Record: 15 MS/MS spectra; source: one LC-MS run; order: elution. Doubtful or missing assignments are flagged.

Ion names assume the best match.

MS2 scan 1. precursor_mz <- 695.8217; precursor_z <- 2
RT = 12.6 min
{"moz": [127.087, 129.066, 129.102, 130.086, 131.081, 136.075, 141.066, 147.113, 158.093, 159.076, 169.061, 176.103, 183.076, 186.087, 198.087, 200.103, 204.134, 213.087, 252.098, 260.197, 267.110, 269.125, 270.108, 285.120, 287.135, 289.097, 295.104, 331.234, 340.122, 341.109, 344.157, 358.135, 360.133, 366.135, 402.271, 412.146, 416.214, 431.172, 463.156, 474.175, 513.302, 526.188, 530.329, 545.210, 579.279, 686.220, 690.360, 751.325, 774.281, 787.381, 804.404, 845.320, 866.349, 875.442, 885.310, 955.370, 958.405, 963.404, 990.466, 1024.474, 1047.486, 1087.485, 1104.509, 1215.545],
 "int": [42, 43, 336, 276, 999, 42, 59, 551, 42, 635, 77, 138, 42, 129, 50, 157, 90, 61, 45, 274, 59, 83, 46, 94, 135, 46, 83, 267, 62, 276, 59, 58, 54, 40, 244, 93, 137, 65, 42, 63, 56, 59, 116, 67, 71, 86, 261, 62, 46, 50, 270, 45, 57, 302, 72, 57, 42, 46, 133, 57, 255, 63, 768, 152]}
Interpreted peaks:
m/z 147.113: y1
m/z 690.360: y6
m/z 804.404: y7
m/z 875.442: y8
m/z 1104.509: y10
m/z 159.076: b2
m/z 287.135: b4
m/z 129.102: y1-H2O
m/z 130.086: y1-NH3
m/z 787.381: y7-NH3
m/z 1087.485: y10-NH3
m/z 1215.545: y12-NH3
m/z 141.066: b2-H2O
m/z 269.125: b4-H2O
m/z 131.081: a2
m/z 129.066: int AG
m/z 158.093: int NA-CO
m/z 186.087: int NA
m/z 358.135: int AGDN
Ranking:
- ASAGDNANNPNAFK [0.85]
Theoretical neutral mass: 1389.6273 Da; Intensity explained: 56%

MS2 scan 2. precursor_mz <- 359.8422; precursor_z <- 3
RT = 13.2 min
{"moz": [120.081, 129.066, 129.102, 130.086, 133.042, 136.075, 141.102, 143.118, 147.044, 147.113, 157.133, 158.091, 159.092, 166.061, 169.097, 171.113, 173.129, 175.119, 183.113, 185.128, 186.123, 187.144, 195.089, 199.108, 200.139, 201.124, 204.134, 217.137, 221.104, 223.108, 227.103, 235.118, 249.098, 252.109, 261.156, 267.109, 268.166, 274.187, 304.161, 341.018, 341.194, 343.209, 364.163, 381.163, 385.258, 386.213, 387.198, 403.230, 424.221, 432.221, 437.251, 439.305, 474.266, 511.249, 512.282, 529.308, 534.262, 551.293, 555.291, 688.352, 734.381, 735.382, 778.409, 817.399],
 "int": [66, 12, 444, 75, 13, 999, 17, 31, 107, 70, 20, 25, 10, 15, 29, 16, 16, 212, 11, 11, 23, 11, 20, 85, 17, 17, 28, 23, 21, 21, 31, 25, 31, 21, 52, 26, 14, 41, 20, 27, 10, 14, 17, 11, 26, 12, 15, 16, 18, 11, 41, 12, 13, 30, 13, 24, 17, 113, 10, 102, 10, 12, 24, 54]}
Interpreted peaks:
m/z 175.119: y1
m/z 274.187: y2
m/z 437.251: y3
m/z 551.293: y4
m/z 688.352: y5
m/z 817.399: y6
m/z 158.091: y1-NH3
m/z 534.262: y4-NH3
m/z 199.108: int PE-CO
m/z 227.103: int PE
m/z 249.098: int EH-H2O
m/z 252.109: int HN
m/z 267.109: int EH
m/z 364.163: int PEH
m/z 136.075: imm Y
Ranking:
- YPEHNYVR [0.98]
Theoretical neutral mass: 1076.5039 Da; Intensity explained: 54%

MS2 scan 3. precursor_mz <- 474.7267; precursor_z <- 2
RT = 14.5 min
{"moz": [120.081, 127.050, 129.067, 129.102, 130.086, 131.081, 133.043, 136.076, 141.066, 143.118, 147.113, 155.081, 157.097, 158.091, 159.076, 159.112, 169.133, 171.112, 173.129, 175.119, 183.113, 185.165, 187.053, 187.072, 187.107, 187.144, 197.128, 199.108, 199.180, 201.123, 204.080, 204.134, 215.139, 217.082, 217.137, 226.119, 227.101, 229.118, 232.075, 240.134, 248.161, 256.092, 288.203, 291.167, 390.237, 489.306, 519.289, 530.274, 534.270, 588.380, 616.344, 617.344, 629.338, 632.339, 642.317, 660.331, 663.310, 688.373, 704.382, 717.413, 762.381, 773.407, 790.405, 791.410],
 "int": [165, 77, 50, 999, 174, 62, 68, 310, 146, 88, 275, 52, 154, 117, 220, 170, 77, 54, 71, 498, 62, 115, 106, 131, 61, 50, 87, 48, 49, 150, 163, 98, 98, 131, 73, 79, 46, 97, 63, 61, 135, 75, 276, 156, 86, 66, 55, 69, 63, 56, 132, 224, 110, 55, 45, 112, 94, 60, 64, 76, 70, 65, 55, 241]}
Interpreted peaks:
m/z 147.113: y1
m/z 534.270: y4
m/z 663.310: y5
m/z 762.381: y6
m/z 187.072: b2
m/z 129.102: y1-H2O
m/z 130.086: y1-NH3
m/z 159.076: a2
m/z 133.043: imm C(cam)
Ranking:
- GEVENC(cam)LK [0.80]

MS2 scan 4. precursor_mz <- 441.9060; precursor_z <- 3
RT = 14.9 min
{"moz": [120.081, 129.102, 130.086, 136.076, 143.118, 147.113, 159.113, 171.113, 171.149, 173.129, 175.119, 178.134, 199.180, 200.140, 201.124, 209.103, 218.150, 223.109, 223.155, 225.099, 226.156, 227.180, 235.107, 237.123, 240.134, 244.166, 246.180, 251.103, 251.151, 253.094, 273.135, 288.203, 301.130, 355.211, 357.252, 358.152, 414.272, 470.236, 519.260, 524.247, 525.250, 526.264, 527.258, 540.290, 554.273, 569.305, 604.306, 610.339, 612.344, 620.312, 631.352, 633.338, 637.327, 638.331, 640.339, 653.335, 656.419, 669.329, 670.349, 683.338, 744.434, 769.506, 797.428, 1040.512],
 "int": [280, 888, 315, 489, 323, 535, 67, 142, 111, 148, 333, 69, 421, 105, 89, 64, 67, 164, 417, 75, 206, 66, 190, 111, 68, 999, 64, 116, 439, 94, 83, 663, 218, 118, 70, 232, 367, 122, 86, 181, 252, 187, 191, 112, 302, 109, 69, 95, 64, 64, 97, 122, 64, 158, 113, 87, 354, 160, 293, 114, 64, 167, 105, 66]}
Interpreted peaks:
m/z 175.119: y1
m/z 288.203: y2
m/z 540.290: y4
m/z 669.329: y5
m/z 797.428: y6
m/z 1040.512: y8
m/z 171.113: b2
m/z 143.118: a2
Ranking:
- LGINEKEHDIR [0.90]
Theoretical neutral mass: 1322.6943 Da; Intensity explained: 15%

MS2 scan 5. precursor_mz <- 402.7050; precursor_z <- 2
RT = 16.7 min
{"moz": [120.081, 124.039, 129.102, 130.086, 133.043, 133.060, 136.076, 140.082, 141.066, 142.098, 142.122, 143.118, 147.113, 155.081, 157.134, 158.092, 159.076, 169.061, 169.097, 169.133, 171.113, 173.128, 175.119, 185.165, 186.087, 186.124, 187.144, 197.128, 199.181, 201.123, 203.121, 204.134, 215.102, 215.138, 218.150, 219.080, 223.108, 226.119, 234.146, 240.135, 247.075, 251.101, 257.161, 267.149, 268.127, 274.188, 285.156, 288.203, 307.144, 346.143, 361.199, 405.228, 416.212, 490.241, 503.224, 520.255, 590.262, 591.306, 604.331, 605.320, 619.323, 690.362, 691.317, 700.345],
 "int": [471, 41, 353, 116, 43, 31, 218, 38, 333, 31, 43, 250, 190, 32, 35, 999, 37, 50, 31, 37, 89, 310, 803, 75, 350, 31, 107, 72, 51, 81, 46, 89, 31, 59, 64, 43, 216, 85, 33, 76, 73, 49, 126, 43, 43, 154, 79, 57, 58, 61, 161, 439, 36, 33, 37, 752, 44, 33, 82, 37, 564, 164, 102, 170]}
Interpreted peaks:
m/z 175.119: y1
m/z 274.188: y2
m/z 405.228: y3
m/z 520.255: y4
m/z 619.323: y5
m/z 690.362: y6
m/z 186.087: b2
m/z 285.156: b3
m/z 503.224: y4-NH3
m/z 169.061: b2-NH3
m/z 267.149: b3-H2O
m/z 268.127: b3-NH3
m/z 158.092: a2
m/z 257.161: a3
m/z 143.118: int AV-CO
m/z 171.113: int AV
m/z 215.102: int VD
m/z 219.080: int DM-CO
m/z 247.075: int DM
m/z 346.143: int VDM
Ranking:
- NAVDMVR [0.98]
Theoretical neutral mass: 803.3960 Da; Intensity explained: 54%

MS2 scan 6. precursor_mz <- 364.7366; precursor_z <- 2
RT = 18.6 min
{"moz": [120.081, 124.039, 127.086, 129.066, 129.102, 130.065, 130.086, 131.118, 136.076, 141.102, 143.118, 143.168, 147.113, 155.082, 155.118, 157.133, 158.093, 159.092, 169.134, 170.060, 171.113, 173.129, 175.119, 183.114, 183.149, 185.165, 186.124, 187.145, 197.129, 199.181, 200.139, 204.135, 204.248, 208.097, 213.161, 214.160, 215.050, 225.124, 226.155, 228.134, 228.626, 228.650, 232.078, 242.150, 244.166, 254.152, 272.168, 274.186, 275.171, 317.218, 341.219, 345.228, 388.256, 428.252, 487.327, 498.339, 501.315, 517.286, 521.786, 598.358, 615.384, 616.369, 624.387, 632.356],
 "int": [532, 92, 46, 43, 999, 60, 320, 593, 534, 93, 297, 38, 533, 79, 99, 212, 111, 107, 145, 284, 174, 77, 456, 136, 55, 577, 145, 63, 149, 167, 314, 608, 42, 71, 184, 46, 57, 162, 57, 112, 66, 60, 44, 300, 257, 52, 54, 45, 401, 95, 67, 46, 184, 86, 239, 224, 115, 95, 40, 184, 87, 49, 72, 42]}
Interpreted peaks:
m/z 147.113: y1
m/z 204.135: y2
m/z 275.171: y3
m/z 388.256: y4
m/z 487.327: y5
m/z 244.166: y5 2+
m/z 615.384: y6
m/z 242.150: b2
m/z 341.219: b3
m/z 129.102: y1-H2O
m/z 130.086: y1-NH3
m/z 186.124: y2-H2O
m/z 598.358: y6-NH3
m/z 225.124: b2-NH3
Ranking:
- LQVLAGK [0.95]
Theoretical neutral mass: 727.4592 Da; Intensity explained: 38%

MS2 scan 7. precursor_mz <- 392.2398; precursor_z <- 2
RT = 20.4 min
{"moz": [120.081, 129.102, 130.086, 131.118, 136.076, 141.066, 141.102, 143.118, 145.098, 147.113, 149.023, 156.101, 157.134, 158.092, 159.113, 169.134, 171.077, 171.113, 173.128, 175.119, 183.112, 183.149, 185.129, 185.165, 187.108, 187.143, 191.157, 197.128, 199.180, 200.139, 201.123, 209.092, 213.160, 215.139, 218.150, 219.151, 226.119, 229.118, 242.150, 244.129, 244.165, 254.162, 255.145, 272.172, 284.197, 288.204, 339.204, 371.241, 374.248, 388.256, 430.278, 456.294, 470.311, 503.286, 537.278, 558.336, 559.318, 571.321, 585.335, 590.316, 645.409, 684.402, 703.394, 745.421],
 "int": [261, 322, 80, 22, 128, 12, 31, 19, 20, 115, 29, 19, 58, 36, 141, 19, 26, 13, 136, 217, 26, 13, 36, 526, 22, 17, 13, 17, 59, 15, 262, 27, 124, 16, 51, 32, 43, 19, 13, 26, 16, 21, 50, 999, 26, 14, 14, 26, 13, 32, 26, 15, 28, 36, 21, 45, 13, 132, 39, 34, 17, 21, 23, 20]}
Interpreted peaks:
m/z 175.119: y1
m/z 272.172: y2
m/z 571.321: y5
m/z 684.402: y6
m/z 213.160: b2
m/z 284.197: b3
m/z 158.092: y1-NH3
m/z 254.162: y2-H2O
m/z 255.145: y2-NH3
m/z 185.165: a2
m/z 157.134: int IA-CO
m/z 185.129: int IA
m/z 201.123: int ID-CO
m/z 229.118: int ID
Ranking:
- VIAIDPR [0.50]

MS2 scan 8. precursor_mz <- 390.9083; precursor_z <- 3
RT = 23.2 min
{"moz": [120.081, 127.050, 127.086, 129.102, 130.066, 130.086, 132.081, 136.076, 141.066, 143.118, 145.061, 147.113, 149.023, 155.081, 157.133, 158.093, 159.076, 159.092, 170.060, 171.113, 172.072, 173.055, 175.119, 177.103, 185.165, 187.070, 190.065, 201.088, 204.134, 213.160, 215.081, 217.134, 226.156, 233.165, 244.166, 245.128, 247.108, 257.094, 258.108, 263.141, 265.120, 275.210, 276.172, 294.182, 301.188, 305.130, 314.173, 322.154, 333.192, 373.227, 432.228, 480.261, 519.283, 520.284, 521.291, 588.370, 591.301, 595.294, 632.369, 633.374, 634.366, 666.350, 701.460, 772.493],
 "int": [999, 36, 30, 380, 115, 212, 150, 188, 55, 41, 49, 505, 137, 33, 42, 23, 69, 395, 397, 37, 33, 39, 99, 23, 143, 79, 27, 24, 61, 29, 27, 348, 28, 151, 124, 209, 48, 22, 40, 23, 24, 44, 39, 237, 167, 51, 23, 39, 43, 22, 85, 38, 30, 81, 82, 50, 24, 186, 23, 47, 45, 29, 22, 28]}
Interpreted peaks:
m/z 147.113: y1
m/z 275.210: y2
m/z 588.370: y5
m/z 701.460: y6
m/z 772.493: y7
m/z 213.160: b2
m/z 129.102: y1-H2O
m/z 130.086: y1-NH3
m/z 185.165: a2
Ranking:
- VLGEAIEAIKK [0.75]

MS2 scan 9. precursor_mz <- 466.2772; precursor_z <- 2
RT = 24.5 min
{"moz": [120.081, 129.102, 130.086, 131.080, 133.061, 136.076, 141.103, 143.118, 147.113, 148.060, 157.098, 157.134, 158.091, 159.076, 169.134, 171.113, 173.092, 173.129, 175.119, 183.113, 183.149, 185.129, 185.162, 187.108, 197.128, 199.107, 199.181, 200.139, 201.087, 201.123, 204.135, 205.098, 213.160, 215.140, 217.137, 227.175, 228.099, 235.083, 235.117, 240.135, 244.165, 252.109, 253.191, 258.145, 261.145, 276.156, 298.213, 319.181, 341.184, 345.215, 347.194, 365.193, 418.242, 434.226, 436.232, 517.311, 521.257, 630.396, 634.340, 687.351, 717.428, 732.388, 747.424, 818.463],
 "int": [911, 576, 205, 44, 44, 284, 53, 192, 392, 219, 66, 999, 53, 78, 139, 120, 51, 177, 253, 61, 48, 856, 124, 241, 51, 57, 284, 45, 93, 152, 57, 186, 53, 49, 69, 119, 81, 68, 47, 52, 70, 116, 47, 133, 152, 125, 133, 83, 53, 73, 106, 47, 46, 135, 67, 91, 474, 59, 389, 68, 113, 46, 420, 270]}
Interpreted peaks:
m/z 147.113: y1
m/z 276.156: y2
m/z 347.194: y3
m/z 434.226: y4
m/z 521.257: y5
m/z 634.340: y6
m/z 747.424: y7
m/z 818.463: y8
m/z 185.129: b2
m/z 298.213: b3
m/z 129.102: y1-H2O
m/z 130.086: y1-NH3
m/z 258.145: y2-H2O
m/z 157.134: a2
m/z 131.080: int SA-CO
m/z 159.076: int SA
m/z 173.092: int AE-CO
m/z 173.129: int LS-CO
m/z 183.113: int LS-H2O
m/z 199.181: int LL-CO
m/z 201.087: int AE
m/z 201.123: int LS
m/z 227.175: int LL
Ranking:
- LALLSSAEK [0.99]
Theoretical neutral mass: 930.5386 Da; Intensity explained: 57%

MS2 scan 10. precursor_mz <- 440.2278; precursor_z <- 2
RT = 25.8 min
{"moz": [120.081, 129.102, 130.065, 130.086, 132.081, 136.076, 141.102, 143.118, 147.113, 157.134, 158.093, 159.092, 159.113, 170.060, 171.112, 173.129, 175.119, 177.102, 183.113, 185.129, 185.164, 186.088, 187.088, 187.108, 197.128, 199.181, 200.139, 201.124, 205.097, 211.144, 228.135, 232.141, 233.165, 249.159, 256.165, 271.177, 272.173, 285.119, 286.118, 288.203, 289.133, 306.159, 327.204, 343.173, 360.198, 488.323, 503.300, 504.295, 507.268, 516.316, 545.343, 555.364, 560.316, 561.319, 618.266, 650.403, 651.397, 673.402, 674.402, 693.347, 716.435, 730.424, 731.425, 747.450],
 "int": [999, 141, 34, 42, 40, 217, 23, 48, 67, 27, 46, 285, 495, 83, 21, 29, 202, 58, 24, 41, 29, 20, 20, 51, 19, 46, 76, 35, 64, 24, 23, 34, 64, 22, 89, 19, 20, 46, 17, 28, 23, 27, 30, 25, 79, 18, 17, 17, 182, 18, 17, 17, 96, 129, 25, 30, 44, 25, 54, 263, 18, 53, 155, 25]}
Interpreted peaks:
m/z 175.119: y1
m/z 232.141: y2
m/z 360.198: y3
m/z 507.268: y4
m/z 693.347: y5
m/z 187.108: b2
m/z 158.093: y1-NH3
m/z 343.173: y3-NH3
m/z 159.113: a2
m/z 186.088: int QG
m/z 120.081: imm F
m/z 159.092: imm W
Ranking:
- SVWFQGR [0.80]

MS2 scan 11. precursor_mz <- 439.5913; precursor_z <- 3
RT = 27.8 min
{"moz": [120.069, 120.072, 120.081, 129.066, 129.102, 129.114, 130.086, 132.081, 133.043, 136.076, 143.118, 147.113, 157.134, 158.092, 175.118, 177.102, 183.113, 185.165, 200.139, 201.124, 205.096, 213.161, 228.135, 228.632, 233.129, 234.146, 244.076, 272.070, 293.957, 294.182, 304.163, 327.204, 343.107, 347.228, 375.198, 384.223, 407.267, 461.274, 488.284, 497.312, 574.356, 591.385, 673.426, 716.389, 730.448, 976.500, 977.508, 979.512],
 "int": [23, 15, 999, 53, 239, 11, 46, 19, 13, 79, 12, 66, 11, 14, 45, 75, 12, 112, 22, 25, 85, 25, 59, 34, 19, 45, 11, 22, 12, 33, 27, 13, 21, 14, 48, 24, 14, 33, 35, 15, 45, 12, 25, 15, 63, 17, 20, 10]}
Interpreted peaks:
m/z 175.118: y1
m/z 304.163: y2
m/z 375.198: y3
m/z 488.284: y4
m/z 716.389: y6
m/z 976.500: y8
m/z 213.161: b2
m/z 158.092: y1-NH3
m/z 185.165: a2
m/z 129.114: imm R
m/z 136.076: imm Y
m/z 977.508: y8 isotope
Ranking:
- VIKPYLDLAER [0.90]
Theoretical neutral mass: 1315.7500 Da; Intensity explained: 17%
Likely interfering peptide: FGVINISK (2+, m/z 439.26): y1 147.113, b2 205.096, y2 234.146, y3 347.228, y4 461.274, y5 574.356, y6 673.426, y7 730.448

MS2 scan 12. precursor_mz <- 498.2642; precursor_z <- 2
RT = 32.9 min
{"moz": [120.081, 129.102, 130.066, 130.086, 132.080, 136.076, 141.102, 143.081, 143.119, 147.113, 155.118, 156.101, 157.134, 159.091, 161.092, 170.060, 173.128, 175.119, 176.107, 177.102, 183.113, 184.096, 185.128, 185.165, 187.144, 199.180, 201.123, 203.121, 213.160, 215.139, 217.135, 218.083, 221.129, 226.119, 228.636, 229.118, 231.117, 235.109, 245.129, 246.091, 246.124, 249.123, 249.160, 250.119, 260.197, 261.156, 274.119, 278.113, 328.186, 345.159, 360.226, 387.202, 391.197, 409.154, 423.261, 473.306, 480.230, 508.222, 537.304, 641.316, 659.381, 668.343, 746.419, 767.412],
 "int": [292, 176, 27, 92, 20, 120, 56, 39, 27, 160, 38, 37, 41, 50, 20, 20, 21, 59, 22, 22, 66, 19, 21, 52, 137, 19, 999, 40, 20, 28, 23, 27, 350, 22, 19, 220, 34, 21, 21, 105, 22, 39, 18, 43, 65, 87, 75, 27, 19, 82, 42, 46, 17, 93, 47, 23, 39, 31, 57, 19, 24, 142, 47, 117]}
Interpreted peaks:
m/z 147.113: y1
m/z 260.197: y2
m/z 423.261: y3
m/z 537.304: y4
m/z 668.343: y5
m/z 767.412: y6
m/z 229.118: b2
m/z 328.186: b3
m/z 129.102: y1-H2O
m/z 130.086: y1-NH3
m/z 201.123: a2
m/z 185.165: int LV-CO
m/z 203.121: int VM-CO
m/z 213.160: int LV
m/z 231.117: int VM
m/z 246.091: int MN
m/z 250.119: int NY-CO
m/z 278.113: int NY
m/z 345.159: int VMN
m/z 391.197: int NYL
m/z 409.154: int MNY
m/z 508.222: int VMNY
m/z 136.076: imm Y
Ranking:
- DLVMNYLK [0.95]
Theoretical neutral mass: 994.5158 Da; Intensity explained: 57%

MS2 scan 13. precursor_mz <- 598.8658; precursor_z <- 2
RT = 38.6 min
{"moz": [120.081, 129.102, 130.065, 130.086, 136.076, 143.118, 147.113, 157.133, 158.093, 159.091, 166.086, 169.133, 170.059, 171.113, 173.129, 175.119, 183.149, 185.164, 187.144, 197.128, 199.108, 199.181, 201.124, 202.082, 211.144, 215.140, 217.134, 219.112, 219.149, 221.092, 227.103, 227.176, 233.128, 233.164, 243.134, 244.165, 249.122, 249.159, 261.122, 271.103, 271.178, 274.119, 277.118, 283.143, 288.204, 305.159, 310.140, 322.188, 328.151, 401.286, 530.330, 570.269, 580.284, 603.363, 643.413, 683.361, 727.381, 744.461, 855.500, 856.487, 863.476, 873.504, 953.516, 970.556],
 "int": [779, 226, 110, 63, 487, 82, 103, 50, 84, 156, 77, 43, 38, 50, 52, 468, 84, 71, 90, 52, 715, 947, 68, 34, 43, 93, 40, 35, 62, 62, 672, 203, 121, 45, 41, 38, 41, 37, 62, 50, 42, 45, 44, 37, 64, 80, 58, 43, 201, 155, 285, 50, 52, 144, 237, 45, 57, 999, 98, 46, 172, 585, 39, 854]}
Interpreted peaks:
m/z 175.119: y1
m/z 288.204: y2
m/z 401.286: y3
m/z 530.330: y4
m/z 643.413: y5
m/z 744.461: y6
m/z 873.504: y7
m/z 970.556: y8
m/z 227.176: b2
m/z 158.093: y1-NH3
m/z 271.178: y2-NH3
m/z 855.500: y7-H2O
m/z 199.181: a2
m/z 183.149: int LP-CO
m/z 187.144: int TI-CO
m/z 197.128: int TI-H2O
m/z 199.108: int PE-CO
m/z 211.144: int LP
m/z 215.140: int TI
m/z 227.103: int PE
m/z 243.134: int IE
m/z 310.140: int PET-H2O
m/z 328.151: int PET
m/z 683.361: int PETIEL
Ranking:
- LLPETIELLR [0.99]
Theoretical neutral mass: 1195.7176 Da; Intensity explained: 65%

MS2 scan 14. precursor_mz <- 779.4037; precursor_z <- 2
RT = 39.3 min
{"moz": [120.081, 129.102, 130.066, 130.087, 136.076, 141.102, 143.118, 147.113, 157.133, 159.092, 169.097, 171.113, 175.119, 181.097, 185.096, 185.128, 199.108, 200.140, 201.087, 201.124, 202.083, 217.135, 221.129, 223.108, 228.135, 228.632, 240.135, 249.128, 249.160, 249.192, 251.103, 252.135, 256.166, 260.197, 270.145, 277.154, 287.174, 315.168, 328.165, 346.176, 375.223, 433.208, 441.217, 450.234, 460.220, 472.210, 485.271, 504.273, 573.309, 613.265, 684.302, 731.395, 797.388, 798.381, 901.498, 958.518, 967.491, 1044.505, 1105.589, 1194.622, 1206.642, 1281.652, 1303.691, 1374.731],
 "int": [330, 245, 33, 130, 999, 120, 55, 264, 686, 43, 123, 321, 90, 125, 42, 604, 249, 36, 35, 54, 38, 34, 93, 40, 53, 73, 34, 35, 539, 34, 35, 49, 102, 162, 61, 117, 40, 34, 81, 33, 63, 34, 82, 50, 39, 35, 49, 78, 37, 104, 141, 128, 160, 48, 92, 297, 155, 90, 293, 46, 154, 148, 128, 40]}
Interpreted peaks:
m/z 147.113: y1
m/z 441.217: y3
m/z 613.265: y5
m/z 684.302: y6
m/z 797.388: y7
m/z 967.491: y9
m/z 1194.622: y12
m/z 1281.652: y13
m/z 277.154: b2
m/z 129.102: y1-H2O
m/z 130.087: y1-NH3
m/z 346.176: b3-H2O
m/z 460.220: b5-H2O
m/z 573.309: b6-H2O
m/z 249.160: a2
m/z 202.083: int SGG
m/z 228.135: int GGL
m/z 315.168: int SGGL
m/z 136.076: imm Y
Ranking:
- IYSGGLGILAGDYMK [0.98]
Theoretical neutral mass: 1556.7909 Da; Intensity explained: 38%
Likely interfering peptide: AIAPTFGGINLEDIK (2+, m/z 779.93): b2 185.128, b3 256.166, y2 260.197, y3 375.223, y6 731.395, y8 901.498, y9 958.518, y10 1105.589, y11 1206.642, y12 1303.691, y13 1374.731

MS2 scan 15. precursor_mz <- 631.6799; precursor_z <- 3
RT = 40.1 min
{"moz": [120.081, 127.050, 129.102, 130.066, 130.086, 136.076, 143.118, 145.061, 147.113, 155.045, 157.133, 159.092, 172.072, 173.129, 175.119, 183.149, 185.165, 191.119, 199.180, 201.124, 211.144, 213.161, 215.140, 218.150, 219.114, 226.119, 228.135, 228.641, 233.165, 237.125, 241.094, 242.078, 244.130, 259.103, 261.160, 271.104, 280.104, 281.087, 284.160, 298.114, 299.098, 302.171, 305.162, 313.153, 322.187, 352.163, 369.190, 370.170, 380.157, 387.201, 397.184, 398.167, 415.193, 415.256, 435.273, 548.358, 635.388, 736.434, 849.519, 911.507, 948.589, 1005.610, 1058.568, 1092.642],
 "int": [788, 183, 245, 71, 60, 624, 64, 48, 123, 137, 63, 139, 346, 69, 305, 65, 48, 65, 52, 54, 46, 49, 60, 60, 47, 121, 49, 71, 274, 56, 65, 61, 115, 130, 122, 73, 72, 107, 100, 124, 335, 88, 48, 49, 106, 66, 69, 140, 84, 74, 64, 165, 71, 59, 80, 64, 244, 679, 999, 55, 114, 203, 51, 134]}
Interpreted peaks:
m/z 175.119: y1
m/z 911.507: y8
m/z 1058.568: y9
m/z 261.160: b2
m/z 233.165: a2
m/z 120.081: imm F
Ranking:
- FIVSSTSLFSHLQAISR [0.50]

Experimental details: Proteolysis was carried out with trypsin. Fragmentation: HCD; instrument: Q Exactive HF.